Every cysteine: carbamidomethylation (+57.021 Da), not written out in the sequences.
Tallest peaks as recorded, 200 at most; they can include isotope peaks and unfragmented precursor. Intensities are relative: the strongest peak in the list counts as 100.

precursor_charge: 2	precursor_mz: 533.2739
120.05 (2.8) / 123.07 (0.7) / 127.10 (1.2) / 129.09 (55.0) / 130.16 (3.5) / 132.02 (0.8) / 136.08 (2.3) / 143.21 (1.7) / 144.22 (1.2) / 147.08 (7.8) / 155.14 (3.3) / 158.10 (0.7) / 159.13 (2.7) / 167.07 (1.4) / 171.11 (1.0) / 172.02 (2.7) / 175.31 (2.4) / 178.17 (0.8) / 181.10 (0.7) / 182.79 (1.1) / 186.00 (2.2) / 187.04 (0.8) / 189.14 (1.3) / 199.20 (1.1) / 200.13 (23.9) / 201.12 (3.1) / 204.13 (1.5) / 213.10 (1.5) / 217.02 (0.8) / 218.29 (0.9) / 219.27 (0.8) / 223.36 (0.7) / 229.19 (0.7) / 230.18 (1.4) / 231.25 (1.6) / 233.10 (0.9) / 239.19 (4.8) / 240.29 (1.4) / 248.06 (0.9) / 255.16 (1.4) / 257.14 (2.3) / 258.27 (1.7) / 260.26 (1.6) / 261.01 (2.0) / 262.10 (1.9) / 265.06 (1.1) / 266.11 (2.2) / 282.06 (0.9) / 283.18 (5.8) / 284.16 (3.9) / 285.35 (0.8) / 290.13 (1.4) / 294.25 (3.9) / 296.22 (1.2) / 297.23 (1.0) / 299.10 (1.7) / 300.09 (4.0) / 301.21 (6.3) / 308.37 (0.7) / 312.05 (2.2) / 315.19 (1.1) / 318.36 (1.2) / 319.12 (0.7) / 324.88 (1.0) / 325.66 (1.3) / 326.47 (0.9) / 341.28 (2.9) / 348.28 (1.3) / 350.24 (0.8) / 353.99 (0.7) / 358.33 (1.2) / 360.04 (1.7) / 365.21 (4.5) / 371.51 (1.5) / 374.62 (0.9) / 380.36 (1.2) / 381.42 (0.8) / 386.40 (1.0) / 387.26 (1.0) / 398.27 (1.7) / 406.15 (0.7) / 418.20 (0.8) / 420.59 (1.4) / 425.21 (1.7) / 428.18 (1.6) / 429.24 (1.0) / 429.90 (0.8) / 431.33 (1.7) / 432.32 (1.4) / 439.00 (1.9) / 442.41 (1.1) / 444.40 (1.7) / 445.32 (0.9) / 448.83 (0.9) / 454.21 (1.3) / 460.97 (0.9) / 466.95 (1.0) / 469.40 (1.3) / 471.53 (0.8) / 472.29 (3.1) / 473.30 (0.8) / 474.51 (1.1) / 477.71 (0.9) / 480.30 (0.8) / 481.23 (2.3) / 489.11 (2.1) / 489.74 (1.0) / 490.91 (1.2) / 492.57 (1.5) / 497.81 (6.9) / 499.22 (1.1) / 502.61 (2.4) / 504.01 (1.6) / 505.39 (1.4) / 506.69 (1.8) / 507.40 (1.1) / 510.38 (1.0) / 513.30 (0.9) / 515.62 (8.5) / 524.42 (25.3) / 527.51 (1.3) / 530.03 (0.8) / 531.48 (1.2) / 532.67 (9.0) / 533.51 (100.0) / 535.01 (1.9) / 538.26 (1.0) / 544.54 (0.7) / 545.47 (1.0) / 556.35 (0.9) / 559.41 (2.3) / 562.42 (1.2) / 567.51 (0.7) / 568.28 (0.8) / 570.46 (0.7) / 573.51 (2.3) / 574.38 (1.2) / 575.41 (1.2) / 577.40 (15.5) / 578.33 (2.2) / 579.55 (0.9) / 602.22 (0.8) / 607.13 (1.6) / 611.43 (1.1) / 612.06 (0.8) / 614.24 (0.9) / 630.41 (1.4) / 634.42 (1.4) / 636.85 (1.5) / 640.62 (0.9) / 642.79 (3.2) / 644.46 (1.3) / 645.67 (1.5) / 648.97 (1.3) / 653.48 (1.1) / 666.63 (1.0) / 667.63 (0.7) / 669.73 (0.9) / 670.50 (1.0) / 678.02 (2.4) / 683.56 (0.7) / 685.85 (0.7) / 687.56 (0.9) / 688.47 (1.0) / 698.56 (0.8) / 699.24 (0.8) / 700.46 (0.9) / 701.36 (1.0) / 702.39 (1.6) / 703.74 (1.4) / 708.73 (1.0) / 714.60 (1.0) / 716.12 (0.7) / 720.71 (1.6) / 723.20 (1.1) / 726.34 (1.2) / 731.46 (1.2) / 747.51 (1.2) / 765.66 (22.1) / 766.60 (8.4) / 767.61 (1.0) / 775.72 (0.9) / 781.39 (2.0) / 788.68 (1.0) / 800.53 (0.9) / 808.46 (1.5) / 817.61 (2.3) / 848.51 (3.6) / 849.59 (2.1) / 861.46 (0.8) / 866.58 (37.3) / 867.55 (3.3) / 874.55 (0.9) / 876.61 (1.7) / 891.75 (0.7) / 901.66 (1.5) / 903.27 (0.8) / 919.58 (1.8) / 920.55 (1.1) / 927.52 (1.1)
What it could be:
- AKTGMPDAFK	0.99
Modified residues: none
Calculated monoisotopic mass: 1064.5325 Da
Mass error: +0.7 ppm
Matched intensity: 41%
Backbone bonds with an ion: 8 of 9
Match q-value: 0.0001
Protein: Acetyl-coenzyme A carboxylase carboxyl transferase subunit beta (accD, A9VWE8)
Position in protein: 105-114
Species: Methylorubrum extorquens
Precursor neutral mass: 1064.533 Da
Annotation:
- F immonium, 120.05
- y1-H2O, 129.09
- y1, 147.08
- b2, 200.13
- b3-H2O, 283.18
- y2, 294.25
- b3, 301.21
- b4-NH3, 341.28
- b4, 358.33
- y3, 365.21
- b5-NH3, 472.29
- b5-NH3+i, 473.30
- y9(2+), 497.81
- precursor-H2O(2+), 524.42
- y5, 577.40
- y5+i, 578.33
- y7, 765.66
- y7+i, 766.60
- y8, 866.58
- y8+i, 867.55
- b9, 919.58
- b9+i, 920.55

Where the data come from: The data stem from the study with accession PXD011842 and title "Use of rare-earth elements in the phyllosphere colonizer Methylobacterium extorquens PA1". The sample was obtained from Methylorubrum extorquens PA1. Recorded for this sample: strain: PA1; material: bacterial cells. The digest was prepared with trypsin. Fragmentation by HCD; spectra measured on Orbitrap Fusion. The fragment scans are low resolution (about ±0.5 m/z).